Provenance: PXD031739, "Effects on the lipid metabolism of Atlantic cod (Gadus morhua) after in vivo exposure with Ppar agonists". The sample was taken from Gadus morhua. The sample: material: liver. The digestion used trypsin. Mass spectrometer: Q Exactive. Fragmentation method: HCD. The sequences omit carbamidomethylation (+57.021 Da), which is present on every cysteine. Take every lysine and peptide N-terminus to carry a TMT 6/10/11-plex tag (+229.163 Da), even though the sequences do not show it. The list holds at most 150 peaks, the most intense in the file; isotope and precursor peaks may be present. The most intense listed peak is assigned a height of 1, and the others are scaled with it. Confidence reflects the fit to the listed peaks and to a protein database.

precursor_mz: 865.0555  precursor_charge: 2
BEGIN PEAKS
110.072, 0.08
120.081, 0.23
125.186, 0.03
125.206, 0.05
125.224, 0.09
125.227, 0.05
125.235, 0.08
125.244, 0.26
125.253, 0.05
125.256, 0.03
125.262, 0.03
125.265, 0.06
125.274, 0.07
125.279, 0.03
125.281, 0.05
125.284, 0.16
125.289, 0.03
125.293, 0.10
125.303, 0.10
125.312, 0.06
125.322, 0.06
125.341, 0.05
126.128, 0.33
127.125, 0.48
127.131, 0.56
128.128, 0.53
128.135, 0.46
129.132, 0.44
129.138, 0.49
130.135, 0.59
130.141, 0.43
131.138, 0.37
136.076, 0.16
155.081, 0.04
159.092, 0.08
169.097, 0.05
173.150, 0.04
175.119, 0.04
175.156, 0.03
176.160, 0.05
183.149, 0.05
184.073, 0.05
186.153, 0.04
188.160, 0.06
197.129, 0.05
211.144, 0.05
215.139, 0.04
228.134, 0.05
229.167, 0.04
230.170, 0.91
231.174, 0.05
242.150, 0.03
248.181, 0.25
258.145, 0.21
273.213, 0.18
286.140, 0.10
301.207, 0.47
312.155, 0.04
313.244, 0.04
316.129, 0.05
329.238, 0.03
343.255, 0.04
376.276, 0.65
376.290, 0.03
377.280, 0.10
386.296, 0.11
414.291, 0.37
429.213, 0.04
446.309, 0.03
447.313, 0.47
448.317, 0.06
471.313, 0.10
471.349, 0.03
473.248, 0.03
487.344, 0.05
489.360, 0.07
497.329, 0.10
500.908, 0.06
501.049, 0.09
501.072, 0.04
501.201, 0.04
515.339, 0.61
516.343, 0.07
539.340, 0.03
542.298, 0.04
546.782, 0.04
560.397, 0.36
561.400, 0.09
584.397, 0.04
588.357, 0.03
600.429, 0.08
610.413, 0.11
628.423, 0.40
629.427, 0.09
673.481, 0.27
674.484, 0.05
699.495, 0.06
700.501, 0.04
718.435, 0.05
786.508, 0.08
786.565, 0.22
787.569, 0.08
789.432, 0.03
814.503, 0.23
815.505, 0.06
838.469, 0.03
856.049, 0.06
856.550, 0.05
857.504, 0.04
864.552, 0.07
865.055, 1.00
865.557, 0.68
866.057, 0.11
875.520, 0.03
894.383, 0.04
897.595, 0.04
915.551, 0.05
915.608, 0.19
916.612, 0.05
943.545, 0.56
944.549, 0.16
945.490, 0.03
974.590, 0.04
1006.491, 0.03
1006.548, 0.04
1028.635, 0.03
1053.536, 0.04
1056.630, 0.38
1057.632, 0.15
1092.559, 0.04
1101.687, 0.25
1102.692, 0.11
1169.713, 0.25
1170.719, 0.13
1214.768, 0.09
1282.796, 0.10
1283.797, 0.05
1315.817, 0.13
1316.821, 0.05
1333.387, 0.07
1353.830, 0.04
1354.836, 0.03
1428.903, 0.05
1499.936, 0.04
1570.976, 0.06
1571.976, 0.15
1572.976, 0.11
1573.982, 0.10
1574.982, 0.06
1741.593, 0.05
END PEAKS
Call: ALTLWELLLAK
Probability correct: 0.99
Could also be: -
Calculated mass: 1728.0955 Da | Mass error: +0.5 ppm | Explained intensity: 76% | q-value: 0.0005 | Species: Gadus morhua | Neutral mass: 1728.096 Da | Residues the ladder does not order: none
Annotated peaks: 126.128 [reporter], 127.125 [reporter], 127.131 [reporter], 128.128 [reporter], 128.135 [reporter], 129.132 [reporter], 129.138 [reporter], 130.135 [reporter], 130.141 [reporter], 131.138 [reporter], 159.092 [immonium W], 197.129 [int(LT-H2O)], 215.139 [int(LT)], 230.170 [whole tag], 231.174 [whole tag M+1], 273.213 [a1], 301.207 [b1], 316.129 [int(WE)], 376.276 [y1], 377.280 [y1 M+1], 386.296 [a2], 414.291 [b2], 429.213 [int(LWE)], 447.313 [y2], 448.317 [y2 M+1], 487.344 [a3], 497.329 [b3-H2O], 515.339 [b3], 516.343 [b3 M+1], 542.298 [int(LWEL)], 560.397 [y3], 561.400 [y3 M+1], 600.429 [a4], 610.413 [b4-H2O], 628.423 [b4], 629.427 [b4 M+1], 673.481 [y4], 674.484 [y4 M+1], 786.508 [a5], 786.565 [y5], 787.569 [y5 M+1], 814.503 [b5], 815.505 [b5 M+1], 856.049 [p-H2O++], 856.550 [p-H2O++ M+1], 865.055 [p++], 865.557 [p++ M+1], 866.057 [p++ M+2], 897.595 [y6-H2O], 915.551 [a6], 915.608 [y6], 916.612 [y6 M+1], 943.545 [b6], 944.549 [b6 M+1], 1028.635 [a7], 1056.630 [b7], 1057.632 [b7 M+1], 1101.687 [y7], 1102.692 [y7 M+1], 1169.713 [b8], 1170.719 [b8 M+1], 1214.768 [y8], 1282.796 [b9], 1283.797 [b9 M+1], 1315.817 [y9], 1316.821 [y9 M+1], 1353.830 [b10], 1354.836 [b10 M+1], 1428.903 [y10]